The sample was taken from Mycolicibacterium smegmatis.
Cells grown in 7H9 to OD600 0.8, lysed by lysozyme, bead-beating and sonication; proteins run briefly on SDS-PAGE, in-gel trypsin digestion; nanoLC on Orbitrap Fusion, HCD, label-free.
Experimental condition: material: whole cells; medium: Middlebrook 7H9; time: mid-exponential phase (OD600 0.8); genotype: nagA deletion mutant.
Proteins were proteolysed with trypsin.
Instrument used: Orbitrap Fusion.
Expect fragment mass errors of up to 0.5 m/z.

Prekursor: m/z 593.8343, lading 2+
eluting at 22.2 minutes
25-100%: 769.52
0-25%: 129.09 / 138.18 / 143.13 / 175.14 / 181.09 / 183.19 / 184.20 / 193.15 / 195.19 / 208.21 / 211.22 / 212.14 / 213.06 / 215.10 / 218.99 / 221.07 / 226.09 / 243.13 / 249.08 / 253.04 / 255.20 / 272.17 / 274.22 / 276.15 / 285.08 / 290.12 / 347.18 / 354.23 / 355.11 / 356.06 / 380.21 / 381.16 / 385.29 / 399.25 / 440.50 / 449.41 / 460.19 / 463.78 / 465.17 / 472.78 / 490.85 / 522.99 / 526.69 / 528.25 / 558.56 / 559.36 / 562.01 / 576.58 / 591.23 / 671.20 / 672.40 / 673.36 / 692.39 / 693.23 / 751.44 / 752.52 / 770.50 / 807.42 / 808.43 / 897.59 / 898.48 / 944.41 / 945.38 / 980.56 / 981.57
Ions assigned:
m/z 175.14: y1
m/z 559.36: y5
m/z 672.40: y6
m/z 769.52: y7
m/z 385.29: y7(2+)
m/z 897.59: y8
m/z 522.99: y9(2+)
m/z 143.13: b2
m/z 290.12: b3
m/z 255.20: y2-NH3
m/z 354.23: y3-NH3
m/z 673.36: y6 isotope
m/z 770.50: y7 isotope
ID: AAM[Oxidation]KPISTVPR
Confidence in the match: confident
Modified residues: oxidation on M3 | Theoretical neutral mass: 1185.6540 Da | Intensity explained: 45% | From protein: Chorismate synthase (aroC, A0QWQ9) | Species: Mycolicibacterium smegmatis | Neutral mass: 1185.654 Da | Residues whose order the peaks leave open: S7-P10